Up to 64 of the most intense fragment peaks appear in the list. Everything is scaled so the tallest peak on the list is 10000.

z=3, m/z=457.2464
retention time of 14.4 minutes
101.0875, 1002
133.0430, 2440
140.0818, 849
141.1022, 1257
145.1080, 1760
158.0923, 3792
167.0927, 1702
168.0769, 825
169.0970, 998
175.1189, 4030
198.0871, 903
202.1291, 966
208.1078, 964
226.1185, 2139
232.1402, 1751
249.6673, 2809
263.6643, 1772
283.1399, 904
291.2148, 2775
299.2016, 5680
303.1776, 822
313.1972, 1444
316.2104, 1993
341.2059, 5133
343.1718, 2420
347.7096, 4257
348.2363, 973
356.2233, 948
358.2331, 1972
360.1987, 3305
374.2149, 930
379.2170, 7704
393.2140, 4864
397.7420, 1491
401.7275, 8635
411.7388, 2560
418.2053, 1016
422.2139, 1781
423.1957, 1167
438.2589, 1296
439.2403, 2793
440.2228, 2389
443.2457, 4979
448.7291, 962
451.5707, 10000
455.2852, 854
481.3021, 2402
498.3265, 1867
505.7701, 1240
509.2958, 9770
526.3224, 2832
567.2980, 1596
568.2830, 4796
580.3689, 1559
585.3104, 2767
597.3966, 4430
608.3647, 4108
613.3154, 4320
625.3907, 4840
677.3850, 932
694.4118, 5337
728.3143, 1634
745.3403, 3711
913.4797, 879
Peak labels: {"precursor-NH3 3+": 451.5707, "b4-NH3": 509.2958, "b2-NH3": 341.2059, "b6 2+": 393.2140, "b5": 625.3907, "y5-NH3": 568.2830, "a5": 597.3966, "b5-NH3": 608.3647, "y1": 175.1189, "y1-NH3": 158.0923, "y6": 745.3403, "y3": 360.1987, "b4": 526.3224, "y4-H2O": 439.2403, "y5": 585.3104, "imm. C(cam)": 133.0430, "y3-NH3": 343.1718, "y4-NH3": 440.2228, "QP internal": 226.1185, "b2": 358.2331, "a4": 498.3265, "b4 2+": 263.6643, "tag ion": 145.1080, "y2": 232.1402, "y6-NH3": 728.3143, "b5 2+": 313.1972, "b3-NH3": 438.2589, "PA-CO internal": 141.1022, "b8 2+": 505.7701, "PA internal": 169.0970, "b1": 202.1291, "b7-NH3 2+": 448.7291, "PQG internal": 283.1399, "b7": 913.4797, "b3": 455.2852}
Best candidate: (+144.10)-GRPAVC(+57.02)QPQGR - 99%
Modified residues: an iTRAQ 4-plex tag on the N-terminus and carbamidomethylation on C6; Intensity explained: 58%; Backbone bonds with an ion: 10 of 10; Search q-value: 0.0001; Protein match: Keratinocyte proline-rich protein (KPRP, Q5T749); Protein's organism: Homo sapiens; Precursor neutral mass: 1368.717 Da; Residues the ladder does not order: none

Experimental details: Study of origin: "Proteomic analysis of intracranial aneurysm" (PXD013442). Material from Homo sapiens was analysed. Enzymatic digestion was performed using trypsin. Run on LTQ Orbitrap, fragmented with HCD.